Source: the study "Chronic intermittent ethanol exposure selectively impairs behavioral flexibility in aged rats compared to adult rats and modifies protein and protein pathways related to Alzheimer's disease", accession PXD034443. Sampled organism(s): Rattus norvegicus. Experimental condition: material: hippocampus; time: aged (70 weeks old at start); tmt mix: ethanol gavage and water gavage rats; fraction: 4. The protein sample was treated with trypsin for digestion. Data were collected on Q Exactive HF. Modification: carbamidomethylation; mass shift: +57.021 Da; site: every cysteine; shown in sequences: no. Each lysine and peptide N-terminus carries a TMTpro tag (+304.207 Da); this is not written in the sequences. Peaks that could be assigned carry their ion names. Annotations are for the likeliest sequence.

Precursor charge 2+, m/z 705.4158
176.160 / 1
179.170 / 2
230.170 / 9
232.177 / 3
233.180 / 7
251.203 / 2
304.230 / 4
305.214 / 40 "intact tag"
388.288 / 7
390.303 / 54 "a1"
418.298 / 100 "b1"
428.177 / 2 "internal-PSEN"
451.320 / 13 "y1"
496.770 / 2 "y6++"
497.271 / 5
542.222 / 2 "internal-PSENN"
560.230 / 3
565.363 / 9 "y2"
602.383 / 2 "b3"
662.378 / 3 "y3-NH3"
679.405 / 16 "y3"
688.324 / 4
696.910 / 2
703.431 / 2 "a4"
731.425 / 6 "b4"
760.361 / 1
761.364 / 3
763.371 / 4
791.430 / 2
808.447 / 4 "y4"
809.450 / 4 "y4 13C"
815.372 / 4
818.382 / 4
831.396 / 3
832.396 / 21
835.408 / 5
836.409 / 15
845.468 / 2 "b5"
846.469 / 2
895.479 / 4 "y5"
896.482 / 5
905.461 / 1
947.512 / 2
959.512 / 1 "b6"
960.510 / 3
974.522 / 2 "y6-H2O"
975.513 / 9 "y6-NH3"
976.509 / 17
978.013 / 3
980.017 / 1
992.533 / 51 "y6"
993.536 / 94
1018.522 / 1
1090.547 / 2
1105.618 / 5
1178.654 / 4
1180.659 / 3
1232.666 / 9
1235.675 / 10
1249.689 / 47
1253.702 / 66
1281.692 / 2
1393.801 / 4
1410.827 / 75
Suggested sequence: IPSENNK
Posterior probability: 0.99
Close rivals: none close
Modified residues: only the fixed ones
Elemental formula: C49[13C]14H106N12[15N]4O19
Matched intensity: 41%
Backbone bonds with an ion: 6 of 6
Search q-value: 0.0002
Species: Rattus norvegicus
Order not fixed by the main ion series: none